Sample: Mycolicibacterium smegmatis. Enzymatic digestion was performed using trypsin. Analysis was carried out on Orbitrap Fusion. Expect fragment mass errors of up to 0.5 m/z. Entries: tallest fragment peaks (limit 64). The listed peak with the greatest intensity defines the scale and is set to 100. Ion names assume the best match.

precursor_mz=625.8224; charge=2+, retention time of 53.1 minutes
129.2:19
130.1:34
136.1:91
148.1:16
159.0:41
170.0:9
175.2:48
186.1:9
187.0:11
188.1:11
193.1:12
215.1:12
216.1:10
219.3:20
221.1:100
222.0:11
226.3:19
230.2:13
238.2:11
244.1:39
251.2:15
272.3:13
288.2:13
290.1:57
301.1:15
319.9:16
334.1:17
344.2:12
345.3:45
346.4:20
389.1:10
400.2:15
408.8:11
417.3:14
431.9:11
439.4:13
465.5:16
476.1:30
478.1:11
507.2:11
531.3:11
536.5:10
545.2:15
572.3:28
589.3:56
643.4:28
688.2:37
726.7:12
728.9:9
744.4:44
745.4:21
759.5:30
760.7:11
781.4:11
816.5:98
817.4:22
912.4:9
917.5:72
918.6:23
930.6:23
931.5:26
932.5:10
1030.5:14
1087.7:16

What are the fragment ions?
175.2 -> y1+; 290.1 -> y2+; 476.1 -> y4+; 589.3 -> y5+; 688.2 -> y6+; 759.5 -> y7+; 816.5 -> y8+; 408.8 -> y8++; 917.5 -> y9+; 1030.5 -> y10+; 1087.7 -> y11+; 221.1 -> b2+; 334.1 -> b3+; 572.3 -> y5-NH3+; 417.3 -> b4-H2O+; 545.2 -> b6-H2O+; 193.1 -> a2+; 760.7 -> y7+ 13C; 817.4 -> y8+ 13C; 918.6 -> y9+ 13C

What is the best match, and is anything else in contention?
YGLTGAVIADDR, firm, 99%

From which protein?
L-glutamate gamma-semialdehyde dehydrogenase (rocA, I7GET1), residues 454 to 465.